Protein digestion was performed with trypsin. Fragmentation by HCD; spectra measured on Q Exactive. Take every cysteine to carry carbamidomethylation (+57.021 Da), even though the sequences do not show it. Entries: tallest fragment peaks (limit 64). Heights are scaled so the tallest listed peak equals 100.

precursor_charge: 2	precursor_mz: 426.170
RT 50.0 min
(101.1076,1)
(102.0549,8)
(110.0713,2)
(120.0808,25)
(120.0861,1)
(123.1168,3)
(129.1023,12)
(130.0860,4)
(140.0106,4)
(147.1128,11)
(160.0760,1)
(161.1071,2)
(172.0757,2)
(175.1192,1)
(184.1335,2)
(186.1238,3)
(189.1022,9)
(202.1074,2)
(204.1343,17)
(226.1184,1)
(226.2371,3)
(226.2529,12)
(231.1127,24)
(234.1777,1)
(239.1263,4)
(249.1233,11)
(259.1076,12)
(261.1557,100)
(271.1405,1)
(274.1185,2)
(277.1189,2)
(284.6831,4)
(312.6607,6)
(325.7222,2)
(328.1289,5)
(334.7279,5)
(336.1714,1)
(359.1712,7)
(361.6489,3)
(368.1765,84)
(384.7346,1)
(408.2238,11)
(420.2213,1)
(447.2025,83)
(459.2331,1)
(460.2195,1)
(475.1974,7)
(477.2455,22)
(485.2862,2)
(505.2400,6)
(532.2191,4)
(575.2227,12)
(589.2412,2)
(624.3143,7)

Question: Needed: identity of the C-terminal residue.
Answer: K = lysine.

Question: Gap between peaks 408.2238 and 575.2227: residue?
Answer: With a residue mass of 166.9984, serine (S) with phosphorylation matches the gap of 166.9989.

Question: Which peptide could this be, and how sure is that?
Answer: EFS(ph)FGGK
Confidence: 99%

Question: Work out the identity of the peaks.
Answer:
261.16: y(3)
120.08: Imm-F
477.25: y(5)-H3PO4
204.13: y(2)
575.22: y(5)
129.10: y(1)-H2O
259.11: b(2)-H2O
147.11: y(1)
408.22: y(4)
249.12: a(2)
102.05: a(1)
624.31: y(6)-H3PO4
312.66: y(6)-H3PO4++
239.13: y(5)-H3PO4++
130.09: y(1)-NH3
186.12: y(2)-H2O
361.65: y(6)++
277.12: b(2)
101.11: Imm-K

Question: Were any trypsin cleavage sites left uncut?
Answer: Missed cleavages: none.

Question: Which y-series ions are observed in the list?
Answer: y1, y2, y3, y4, y5 and y6.

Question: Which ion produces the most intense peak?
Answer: The peak at m/z 261.1557 is y(3): the last 3 residues (GGK), charge 1+.